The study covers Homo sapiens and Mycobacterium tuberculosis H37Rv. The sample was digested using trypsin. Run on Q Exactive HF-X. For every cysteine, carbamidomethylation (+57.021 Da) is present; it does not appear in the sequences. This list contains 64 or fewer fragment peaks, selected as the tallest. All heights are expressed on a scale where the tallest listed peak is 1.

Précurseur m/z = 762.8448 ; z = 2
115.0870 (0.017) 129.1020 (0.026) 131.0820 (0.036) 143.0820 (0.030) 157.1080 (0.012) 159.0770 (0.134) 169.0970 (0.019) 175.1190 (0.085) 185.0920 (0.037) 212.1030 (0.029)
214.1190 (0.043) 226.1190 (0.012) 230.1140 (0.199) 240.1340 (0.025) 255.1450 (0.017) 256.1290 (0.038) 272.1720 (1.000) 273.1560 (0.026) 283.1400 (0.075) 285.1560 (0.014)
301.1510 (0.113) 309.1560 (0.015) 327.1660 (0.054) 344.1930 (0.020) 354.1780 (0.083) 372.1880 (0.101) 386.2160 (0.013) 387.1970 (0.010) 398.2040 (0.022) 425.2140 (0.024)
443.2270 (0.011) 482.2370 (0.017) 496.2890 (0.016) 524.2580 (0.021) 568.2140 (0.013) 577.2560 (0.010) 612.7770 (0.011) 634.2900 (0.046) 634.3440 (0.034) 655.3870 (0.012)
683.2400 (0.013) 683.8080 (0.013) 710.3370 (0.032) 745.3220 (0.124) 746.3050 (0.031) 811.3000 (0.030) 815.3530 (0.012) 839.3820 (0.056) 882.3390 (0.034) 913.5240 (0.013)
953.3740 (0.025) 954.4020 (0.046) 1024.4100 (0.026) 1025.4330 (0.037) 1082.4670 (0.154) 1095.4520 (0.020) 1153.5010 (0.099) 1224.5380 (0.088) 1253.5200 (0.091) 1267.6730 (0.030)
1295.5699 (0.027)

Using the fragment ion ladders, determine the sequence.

With m/z 762.8448 and charge 2+, the precursor has a neutral mass of 1523.675 Da.

y ladder, starting at 19.018 for water plus a proton, read from the C-terminus:
y1 175.1190: +156.1012 = R
y2 272.1720: +97.0530 = P
y3 387.1970: +115.0250 = D
y4 524.2580: +137.0610 = H
y5 710.3370: +186.0790 = W
y6 839.3820: +129.0450 = E
y7 954.4020: +115.0200 = D
y8 1025.4330: +71.0310 = A
y9 1082.4670: +57.0340 = G
y10 1153.5010: +71.0340 = A
y11 1224.5380: +71.0370 = A
y12 1295.5699: +71.0319 = A
From the last y ion up to MH+: 229.11 = possibly Q + T (order not shown)

b ladder, read from the N-terminal end, beginning with a proton (1.007):
b2 159.0770: +158.0697 = possibly A + S, or G + T (order not shown)
b3 230.1140: +71.0370 = A
b4 301.1510: +71.0370 = A
b5 372.1880: +71.0370 = A
b6 443.2270: +71.0390 = A
b ion 815.3530: +372.1260 = a gap, not read here
b ion 1253.5200: +438.1670 = a gap, not read here
Step from the last b ion to MH+ less water: 253.15 = possibly P + R (order not shown)

Reading, N- to C-terminus: <158.0697>AAAAGADEWHDPR (unresolved stretches are given as masses).

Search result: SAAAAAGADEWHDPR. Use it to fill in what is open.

SA accounts for the 158.0697 gap (calc. 158.069).
Its calculated mass is 1523.675 Da, and the precursor gives 1523.675.

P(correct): 99%
Assignments: 175.1190 = y_1, 272.1720 = y_2, 387.1970 = y_3, 524.2580 = y_4, 710.3370 = y_5, 839.3820 = y_6, 954.4020 = y_7, 1025.4330 = y_8, 1082.4670 = y_9, 1153.5010 = y_10, 577.2560 = y_10(2+), 1224.5380 = y_11, 612.7770 = y_11(2+), 1295.5699 = y_12, 683.8080 = y_13(2+), 159.0770 = b_2, 230.1140 = b_3, 301.1510 = b_4, 372.1880 = b_5, 443.2270 = b_6, 815.3530 = b_10, 1253.5200 = b_13, 157.1080 = y_1-H2O, 255.1450 = y_2-NH3, 212.1030 = b_3-H2O, 283.1400 = b_4-H2O, 354.1780 = b_5-H2O, 425.2140 = b_6-H2O, 482.2370 = b_7-H2O, 131.0820 = a_2, 273.1560 = a_4, 344.1930 = a_5, 115.0870 = internal AA-CO, 143.0820 = internal AA, 214.1190 = internal AAA, 285.1560 = internal AAAA, 568.2140 = internal DEWH